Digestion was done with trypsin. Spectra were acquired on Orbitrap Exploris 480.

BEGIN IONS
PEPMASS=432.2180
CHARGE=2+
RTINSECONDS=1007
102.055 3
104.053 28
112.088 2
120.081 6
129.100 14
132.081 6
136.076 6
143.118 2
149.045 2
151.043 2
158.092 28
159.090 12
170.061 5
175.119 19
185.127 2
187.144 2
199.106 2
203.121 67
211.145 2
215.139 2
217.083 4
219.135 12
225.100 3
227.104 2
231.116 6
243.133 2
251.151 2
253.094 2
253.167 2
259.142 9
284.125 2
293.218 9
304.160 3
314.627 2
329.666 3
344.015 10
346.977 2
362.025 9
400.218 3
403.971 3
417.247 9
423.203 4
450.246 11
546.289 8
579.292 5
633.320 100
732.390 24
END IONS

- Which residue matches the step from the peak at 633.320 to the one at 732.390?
  The peaks are 99.070 apart, matching valine (V) with residue mass 99.068.

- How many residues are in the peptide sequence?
  Length: 7 residues.

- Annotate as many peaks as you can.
  175.119 y1 +R; 304.160 y2 +E; 417.247 y3 +L; 546.289 y4 +E; 633.320 y5 +S; 732.390 y6 +V; 231.116 b2 +MV; 158.092 y1-NH3; 400.218 y3-NH3; 203.121 a2; 215.139 int(EL-CO); 217.083 int(SE); 243.133 int(EL); 102.055 imm. E; 104.053 imm. M; 112.088 imm. R-NH3

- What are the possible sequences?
  MVSELER
Reliability: 99%

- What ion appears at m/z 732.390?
  m/z 732.390 corresponds to y6, i.e. the last 6 residues (VSELER), charge 1+.

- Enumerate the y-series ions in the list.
  y1, y2, y3, y4, y5 and y6.